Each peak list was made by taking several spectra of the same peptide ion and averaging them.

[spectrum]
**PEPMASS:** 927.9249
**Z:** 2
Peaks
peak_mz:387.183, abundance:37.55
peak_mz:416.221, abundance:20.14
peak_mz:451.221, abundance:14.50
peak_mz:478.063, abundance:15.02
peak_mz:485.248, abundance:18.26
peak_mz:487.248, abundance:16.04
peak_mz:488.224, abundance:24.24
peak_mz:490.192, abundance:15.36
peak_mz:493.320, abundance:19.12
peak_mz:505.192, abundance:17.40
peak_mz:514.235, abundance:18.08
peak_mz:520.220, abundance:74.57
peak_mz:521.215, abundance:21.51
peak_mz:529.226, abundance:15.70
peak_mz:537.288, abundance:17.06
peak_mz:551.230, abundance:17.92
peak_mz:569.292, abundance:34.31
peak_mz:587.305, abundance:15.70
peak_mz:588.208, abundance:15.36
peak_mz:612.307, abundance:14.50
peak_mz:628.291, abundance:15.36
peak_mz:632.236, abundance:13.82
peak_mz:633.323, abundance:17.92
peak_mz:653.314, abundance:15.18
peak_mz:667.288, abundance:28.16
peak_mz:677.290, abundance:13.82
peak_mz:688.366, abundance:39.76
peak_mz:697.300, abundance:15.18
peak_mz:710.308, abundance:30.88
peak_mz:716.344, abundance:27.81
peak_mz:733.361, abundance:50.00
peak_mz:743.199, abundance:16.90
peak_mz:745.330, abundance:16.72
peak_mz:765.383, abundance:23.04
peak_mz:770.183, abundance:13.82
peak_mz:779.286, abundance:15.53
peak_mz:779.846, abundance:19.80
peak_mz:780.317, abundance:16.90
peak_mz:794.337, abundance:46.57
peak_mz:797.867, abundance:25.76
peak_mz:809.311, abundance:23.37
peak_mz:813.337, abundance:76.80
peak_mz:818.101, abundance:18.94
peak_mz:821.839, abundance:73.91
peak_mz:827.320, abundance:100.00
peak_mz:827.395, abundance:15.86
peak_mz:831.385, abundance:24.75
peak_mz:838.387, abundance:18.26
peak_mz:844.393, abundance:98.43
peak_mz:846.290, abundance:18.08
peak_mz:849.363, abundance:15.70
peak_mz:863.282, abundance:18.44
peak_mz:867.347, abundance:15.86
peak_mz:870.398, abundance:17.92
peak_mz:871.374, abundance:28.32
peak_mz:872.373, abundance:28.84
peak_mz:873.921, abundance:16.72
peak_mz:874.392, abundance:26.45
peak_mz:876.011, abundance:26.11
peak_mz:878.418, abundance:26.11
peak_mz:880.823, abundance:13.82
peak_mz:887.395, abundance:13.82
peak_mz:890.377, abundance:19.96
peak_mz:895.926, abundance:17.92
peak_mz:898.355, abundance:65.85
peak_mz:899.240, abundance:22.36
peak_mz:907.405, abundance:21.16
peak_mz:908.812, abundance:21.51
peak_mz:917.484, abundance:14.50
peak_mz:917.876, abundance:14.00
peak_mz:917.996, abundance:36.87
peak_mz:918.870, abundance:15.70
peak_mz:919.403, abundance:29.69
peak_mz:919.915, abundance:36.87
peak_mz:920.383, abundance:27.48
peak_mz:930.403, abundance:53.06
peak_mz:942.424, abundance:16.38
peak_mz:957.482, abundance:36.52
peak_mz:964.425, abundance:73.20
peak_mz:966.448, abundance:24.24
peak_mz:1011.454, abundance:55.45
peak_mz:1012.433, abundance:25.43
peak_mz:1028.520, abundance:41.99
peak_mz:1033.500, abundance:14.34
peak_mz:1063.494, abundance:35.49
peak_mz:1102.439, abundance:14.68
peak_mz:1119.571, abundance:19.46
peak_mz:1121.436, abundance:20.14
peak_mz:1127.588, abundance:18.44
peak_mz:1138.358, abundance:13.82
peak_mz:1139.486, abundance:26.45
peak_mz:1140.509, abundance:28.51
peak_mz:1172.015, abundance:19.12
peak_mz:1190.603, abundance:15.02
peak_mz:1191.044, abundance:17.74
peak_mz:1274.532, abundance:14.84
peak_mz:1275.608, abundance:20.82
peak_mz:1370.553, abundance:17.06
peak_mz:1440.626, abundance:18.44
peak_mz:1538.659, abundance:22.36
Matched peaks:
m/z 520.220: y4
m/z 667.288: y5
m/z 827.320: y6
m/z 898.355: y7
m/z 1011.454: y8
m/z 1139.486: y9
m/z 1440.626: y12
m/z 821.839: y14 2+
m/z 871.374: y15 2+
m/z 587.305: b6
m/z 716.344: b7
m/z 844.393: b8
m/z 957.482: b9
m/z 1028.520: b10
m/z 387.183: y3-H2O
m/z 809.311: y6-H2O
m/z 813.337: y14-NH3 2+
m/z 569.292: b6-H2O
m/z 919.403: parent-NH3 2+
m/z 521.215: y4 M+1
m/z 919.915: parent-NH3 2+ M+1
m/z 1140.509: y9 M+1
Best hit: LVSDATEQLAC(cam)FDEEK
Assignment confidence: almost certain, 99%
Modified residues: carbamidomethylation on C11
Molecular formula: C78H123N19O31S
Calculated monoisotopic mass: 1853.8353 Da
Explained intensity: 37%
Backbone bonds with an ion: 10 of 15
Residues whose order the peaks leave open: S3-D4, A5-T6, D13-K16

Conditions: The biological material was derived from Zea mays. The technique used to fragment the peptides was CID.